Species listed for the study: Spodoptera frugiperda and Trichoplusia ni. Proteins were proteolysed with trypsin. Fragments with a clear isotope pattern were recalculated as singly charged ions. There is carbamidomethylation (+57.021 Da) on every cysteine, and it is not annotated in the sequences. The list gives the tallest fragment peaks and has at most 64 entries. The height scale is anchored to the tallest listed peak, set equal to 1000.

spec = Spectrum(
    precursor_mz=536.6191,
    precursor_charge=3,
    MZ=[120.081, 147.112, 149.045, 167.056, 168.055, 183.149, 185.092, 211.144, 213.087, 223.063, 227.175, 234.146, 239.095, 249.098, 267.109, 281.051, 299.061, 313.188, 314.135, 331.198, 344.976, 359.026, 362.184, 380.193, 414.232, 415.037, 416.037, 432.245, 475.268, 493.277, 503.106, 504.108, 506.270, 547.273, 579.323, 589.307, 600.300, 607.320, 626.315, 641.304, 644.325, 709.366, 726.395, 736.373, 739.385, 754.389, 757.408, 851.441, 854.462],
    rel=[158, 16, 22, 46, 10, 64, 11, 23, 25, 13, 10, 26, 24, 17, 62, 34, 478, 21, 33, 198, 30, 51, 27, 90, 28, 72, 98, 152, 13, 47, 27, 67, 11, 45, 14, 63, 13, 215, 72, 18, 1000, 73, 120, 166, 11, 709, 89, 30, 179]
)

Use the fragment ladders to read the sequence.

Neutral mass 1606.835 Da (precursor m/z 536.6191, 3+).

y ions in order from the C-terminus, measured from water plus a proton (19.018):
y1 147.112: +128.094 = K
y2 234.146: +87.034 = S
y3 331.198: +97.052 = P
y4 432.245: +101.047 = T
y5 547.273: +115.028 = D
y6 644.325: +97.052 = P
y7 757.408: +113.083 = L/I
y8 854.462: +97.054 = P
Gap from the last y ion to MH+: 753.38 = a stretch of undetermined residues

We read the b series from the N-terminus, starting from a proton (1.007):
b2 267.109: +266.102 = a gap, perhaps E + H
b3 380.193: +113.084 = L/I
b4 493.277: +113.084 = L/I
b5 607.320: +114.043 = N
b6 754.389: +147.069 = F
b7 851.441: +97.052 = P

The steps fix [gap 266.102]LLNFPLPDTPSK, where a mass stands for residues that they leave open. I and L are not distinguished.

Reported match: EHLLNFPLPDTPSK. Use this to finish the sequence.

The gap of 266.102 is EH, calculated 266.102.
Total: 1606.836 Da calculated, 1606.835 Da from the precursor.

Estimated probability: 99%
Matched peaks: [(120.081, "F immonium"), (147.112, "y(1)"), (183.149, "internal PL-CO"), (185.092, "internal PS"), (211.144, "internal PL"), (213.087, "internal PD"), (227.175, "internal LL"), (234.146, "y(2)"), (249.098, "b(2)-H2O"), (267.109, "b(2)"), (313.188, "y(3)-H2O"), (314.135, "internal PDT"), (331.198, "y(3)"), (362.184, "b(3)-H2O"), (380.193, "b(3)"), (414.232, "y(4)-H2O"), (432.245, "y(4)"), (475.268, "b(4)-H2O"), (493.277, "b(4)"), (547.273, "y(5)"), (579.323, "a(5)"), (589.307, "b(5)-H2O"), (607.320, "b(5)"), (626.315, "y(6)-H2O"), (644.325, "y(6)"), (726.395, "a(6)"), (736.373, "b(6)-H2O"), (754.389, "b(6)"), (757.408, "y(7)"), (851.441, "b(7)"), (854.462, "y(8)")]